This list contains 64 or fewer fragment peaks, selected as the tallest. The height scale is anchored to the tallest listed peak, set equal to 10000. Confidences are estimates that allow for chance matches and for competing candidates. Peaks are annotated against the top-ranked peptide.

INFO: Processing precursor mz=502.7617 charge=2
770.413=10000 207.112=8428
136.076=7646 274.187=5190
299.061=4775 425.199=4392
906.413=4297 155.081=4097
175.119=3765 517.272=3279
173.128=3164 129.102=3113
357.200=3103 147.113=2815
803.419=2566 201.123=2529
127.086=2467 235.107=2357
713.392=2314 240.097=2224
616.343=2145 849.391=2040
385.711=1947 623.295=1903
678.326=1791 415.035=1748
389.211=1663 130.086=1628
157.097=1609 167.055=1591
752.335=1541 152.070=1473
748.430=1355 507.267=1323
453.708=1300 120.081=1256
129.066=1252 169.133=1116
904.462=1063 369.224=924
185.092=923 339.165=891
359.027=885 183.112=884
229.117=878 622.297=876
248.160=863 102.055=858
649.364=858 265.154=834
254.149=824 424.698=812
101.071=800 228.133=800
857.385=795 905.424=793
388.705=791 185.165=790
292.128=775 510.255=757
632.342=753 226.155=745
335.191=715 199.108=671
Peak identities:
y1: 175.119
y2: 274.187
y3: 389.211
y4: 517.272
y5: 616.343
y6: 713.392
y6++: 357.200
y7: 770.413
y7++: 385.711
b2: 235.107
b3: 292.128
a2: 207.112
internal GPV: 254.149
immonium Q: 101.071
immonium Y: 136.076
Top candidate: AYGPVQDVR, probability 99%
Modifications: none | Precursor error: +0.2 ppm | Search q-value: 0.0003 | Observed mass: 1003.509 Da | Order taken from the database: A1-Y2

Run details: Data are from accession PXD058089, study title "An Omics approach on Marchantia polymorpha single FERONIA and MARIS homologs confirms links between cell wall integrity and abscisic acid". Species sampled: Marchantia polymorpha. The sample: run type: fraction series; material: thallus with rhizoids; pooled conditions: Tak-1, Tak-2, Mpfer-1, Mpmri-1; extract: strong cation exchange fractionation; fraction: SCX fraction 5. Enzyme: trypsin. How were the spectra acquired? On Q Exactive Plus, using HCD.